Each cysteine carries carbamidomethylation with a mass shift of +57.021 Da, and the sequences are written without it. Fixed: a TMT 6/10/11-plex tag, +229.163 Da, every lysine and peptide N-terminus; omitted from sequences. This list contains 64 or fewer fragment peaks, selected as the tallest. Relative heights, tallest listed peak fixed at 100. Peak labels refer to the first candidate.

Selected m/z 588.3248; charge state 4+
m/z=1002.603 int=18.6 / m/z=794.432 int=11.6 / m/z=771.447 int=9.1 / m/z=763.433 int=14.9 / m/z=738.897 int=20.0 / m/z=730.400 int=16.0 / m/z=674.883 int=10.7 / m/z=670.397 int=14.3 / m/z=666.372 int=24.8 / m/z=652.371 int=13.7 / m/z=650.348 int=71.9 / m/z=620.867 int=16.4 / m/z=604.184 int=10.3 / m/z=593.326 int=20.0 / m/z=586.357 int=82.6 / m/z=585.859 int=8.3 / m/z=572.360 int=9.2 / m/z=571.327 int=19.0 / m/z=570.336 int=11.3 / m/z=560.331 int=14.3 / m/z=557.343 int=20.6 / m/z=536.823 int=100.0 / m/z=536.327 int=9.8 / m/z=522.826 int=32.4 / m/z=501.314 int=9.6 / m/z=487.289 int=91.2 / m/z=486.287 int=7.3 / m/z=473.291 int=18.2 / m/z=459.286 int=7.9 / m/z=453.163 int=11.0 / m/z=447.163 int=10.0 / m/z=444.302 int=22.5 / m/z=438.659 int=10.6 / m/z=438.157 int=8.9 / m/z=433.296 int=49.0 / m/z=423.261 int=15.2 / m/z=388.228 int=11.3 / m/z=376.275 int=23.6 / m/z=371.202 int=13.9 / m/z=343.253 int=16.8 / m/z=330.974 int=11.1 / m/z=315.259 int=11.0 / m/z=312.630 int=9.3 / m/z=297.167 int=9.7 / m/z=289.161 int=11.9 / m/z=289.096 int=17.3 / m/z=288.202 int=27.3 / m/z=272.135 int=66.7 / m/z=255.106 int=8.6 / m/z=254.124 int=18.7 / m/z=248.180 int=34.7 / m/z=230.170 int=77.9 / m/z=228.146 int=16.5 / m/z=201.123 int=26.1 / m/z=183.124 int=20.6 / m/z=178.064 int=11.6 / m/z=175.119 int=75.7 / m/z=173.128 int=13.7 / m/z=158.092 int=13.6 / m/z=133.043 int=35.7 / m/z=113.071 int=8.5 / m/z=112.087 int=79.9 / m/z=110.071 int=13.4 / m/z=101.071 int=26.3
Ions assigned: y1 +K at 376.28, y2 +G at 433.30, y3 +C at 593.33, y3 2+ at 297.17, y4 +G at 650.35, y5 +L at 763.43, b3 2+ +KEE at 423.26, b4 2+ +Q at 487.29, b5 2+ +V at 536.82, b6 2+ +V at 586.36, b7 2+ +C at 666.37, b8 2+ +Q at 730.40, b9 2+ +Q at 794.43, immonium Q at 101.07, immonium C(cam) at 133.04, tag ion at 230.17
Sequences that fit:
1) KEEQVVCQQLGCGK: high
Modifications: only the fixed ones
Formula: C91[13C]12H175N24[15N]3O30S2
Monoisotopic mass: 2349.2753 Da
Mass error: -2.2 ppm
Share of listed intensity explained: 43%
Bonds covered: 11 of 13
Protein's organism: Bos taurus
Neutral mass: 2349.270 Da
Order not fixed by the main ion series: K1-E3

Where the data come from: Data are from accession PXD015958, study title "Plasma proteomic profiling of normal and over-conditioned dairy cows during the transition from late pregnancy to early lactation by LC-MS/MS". Sampled organism(s): Bos taurus. Recorded for this sample: strain: Holstein; material: blood plasma. Peptides were generated by digestion with trypsin. Mass spectrometer: Q Exactive Plus.